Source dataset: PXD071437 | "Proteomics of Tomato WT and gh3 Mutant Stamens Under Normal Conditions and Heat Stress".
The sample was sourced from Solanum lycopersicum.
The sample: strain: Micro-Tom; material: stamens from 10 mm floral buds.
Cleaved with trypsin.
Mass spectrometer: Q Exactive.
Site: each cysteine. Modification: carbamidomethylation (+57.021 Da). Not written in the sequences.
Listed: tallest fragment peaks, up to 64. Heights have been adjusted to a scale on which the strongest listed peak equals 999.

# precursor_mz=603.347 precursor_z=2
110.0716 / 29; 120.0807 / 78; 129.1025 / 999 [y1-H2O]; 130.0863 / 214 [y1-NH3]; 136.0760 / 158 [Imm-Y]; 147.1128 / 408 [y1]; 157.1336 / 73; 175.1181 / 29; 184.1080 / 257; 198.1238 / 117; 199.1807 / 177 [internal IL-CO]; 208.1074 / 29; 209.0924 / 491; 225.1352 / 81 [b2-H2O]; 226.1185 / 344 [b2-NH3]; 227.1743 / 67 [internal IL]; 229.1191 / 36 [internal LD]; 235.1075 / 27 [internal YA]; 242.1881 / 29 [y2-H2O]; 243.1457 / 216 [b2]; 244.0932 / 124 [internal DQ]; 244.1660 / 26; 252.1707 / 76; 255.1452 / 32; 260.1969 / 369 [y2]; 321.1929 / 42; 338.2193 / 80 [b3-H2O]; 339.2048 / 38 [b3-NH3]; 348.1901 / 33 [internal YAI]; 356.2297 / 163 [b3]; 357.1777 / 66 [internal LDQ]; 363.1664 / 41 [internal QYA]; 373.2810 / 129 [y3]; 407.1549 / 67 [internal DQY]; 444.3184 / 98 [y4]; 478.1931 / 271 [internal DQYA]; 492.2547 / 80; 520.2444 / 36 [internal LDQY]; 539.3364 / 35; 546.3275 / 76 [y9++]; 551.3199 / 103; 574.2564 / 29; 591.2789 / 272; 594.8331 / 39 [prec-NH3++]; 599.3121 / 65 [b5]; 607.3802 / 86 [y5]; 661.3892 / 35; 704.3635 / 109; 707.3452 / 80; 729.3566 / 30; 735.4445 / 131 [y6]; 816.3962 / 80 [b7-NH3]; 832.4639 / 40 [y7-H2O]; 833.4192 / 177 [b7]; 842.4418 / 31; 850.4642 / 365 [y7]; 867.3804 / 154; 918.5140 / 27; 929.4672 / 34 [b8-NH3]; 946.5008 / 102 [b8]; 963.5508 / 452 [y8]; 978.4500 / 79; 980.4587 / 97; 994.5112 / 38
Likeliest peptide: NKLDQYAILK
Confidence: 0.99
Close rivals: none
Elemental formula: C55H92N14O16
Share of listed intensity explained: 71%
Species: Solanum lycopersicum
Neutral mass: 1204.679 Da
Residues whose order the peaks leave open: none